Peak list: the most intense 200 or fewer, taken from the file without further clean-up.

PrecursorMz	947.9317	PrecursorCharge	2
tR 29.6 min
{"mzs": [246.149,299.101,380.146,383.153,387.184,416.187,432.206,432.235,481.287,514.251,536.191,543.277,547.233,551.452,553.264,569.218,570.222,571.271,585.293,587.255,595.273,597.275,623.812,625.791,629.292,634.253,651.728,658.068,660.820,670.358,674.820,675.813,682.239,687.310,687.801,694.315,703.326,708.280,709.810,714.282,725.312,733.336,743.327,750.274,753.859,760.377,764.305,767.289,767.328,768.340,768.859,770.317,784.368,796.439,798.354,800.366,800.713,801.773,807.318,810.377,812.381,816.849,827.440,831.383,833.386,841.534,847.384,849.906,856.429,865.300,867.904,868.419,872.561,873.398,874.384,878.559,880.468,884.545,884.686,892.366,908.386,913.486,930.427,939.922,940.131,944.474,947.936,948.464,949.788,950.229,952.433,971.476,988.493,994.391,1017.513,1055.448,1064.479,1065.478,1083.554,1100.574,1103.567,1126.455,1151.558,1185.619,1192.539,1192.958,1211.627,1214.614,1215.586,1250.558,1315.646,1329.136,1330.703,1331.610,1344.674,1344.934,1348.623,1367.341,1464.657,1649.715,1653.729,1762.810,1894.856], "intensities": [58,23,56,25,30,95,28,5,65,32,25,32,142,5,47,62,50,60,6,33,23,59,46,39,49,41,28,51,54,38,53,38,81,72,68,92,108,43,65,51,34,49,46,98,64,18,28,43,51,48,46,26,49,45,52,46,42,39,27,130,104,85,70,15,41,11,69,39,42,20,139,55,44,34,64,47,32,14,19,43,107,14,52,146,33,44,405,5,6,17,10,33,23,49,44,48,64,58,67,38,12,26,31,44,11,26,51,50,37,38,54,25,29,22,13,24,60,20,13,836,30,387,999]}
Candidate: FEM[Oxidation]EQNLRQGVDADIN (0.99)
Modified residues: oxidation on M3 | Formula: C78H123N23O30S | Calculated monoisotopic mass: 1893.8527 Da | Backbone bonds with an ion: 10 of 15 | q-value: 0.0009 | Source protein: Keratin, type I cytoskeletal 9 (KRT9, P35527) | Position in protein: 243-258 | Species: Homo sapiens | Measured neutral mass: 1893.849 Da | Specificity: one end was not made by the enzyme | Stretches of unproven order: E2-Q5, G10-V11, A13-D14
Fragment matches:
246.149 → y2
432.206 → y4
547.233 → y5
703.326 → y7
831.383 → y8
1100.574 → y10
1214.614 → y11
874.384 → y15++
908.386 → b7
1064.479 → b8
1192.539 → b9
1348.623 → b11
674.820 → b11++
1649.715 → b14
1762.810 → b15
1083.554 → y10-NH3
1331.610 → b11-NH3
816.849 → b14-NH3++
873.398 → b15-NH3++
947.936 → prec++
1894.856 → prec
1065.478 → b8 iso1

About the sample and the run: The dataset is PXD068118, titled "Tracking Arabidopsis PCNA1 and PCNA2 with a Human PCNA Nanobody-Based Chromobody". Taxonomy: Arabidopsis thaliana. Sample details: material: flower buds; treatment: pull-down with RFP-Trap; extract: formaldehyde cross-linked RFP-Trap immunoprecipitate. Proteins were subjected to digestion with trypsin. Note that the instrument was timsTOF Pro 2.